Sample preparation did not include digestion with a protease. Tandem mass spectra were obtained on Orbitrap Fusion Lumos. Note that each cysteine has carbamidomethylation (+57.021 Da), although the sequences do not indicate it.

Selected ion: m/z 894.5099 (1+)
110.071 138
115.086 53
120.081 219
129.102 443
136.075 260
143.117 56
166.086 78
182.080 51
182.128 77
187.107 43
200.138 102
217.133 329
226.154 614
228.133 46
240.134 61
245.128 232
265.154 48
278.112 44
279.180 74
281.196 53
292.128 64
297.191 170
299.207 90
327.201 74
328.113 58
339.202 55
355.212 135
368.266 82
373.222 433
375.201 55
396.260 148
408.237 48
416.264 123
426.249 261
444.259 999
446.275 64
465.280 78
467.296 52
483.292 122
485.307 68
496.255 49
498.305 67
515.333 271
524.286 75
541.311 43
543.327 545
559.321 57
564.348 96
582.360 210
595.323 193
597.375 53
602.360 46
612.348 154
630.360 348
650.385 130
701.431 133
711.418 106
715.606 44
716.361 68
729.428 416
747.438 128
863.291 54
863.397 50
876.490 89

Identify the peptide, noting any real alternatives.
1. FPKAVSVF (confidence 99%)

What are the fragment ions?
immonium F = 120.08; y1 = 166.09; internal-VS = 187.11; internal-KA = 200.14; a2 = 217.13; internal-PK = 226.15; b2 = 245.13; y2 = 265.15; internal-PKA = 297.19; internal-KAV = 299.21; b3 = 373.22; internal-PKAV = 396.26; a4 = 416.26; b4-18 = 426.25; b4 = 444.26; internal-PKAVS = 483.29; a5 = 515.33; b5 = 543.33; internal-PKAVSV = 582.36; a6 = 602.36; b6-18 = 612.35; b6 = 630.36; y6 = 650.39; a7 = 701.43; b7-18 = 711.42; b7 = 729.43; y7 = 747.44; prec-18 = 876.49

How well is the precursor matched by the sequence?
Calculated m/z 894.5084 implies an error of +1.7 ppm.

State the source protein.
Monocarboxylate transporter 3 (SLC16A8, O95907, Homo sapiens), residues 35 to 42 (other genes whose proteins hold it: 1).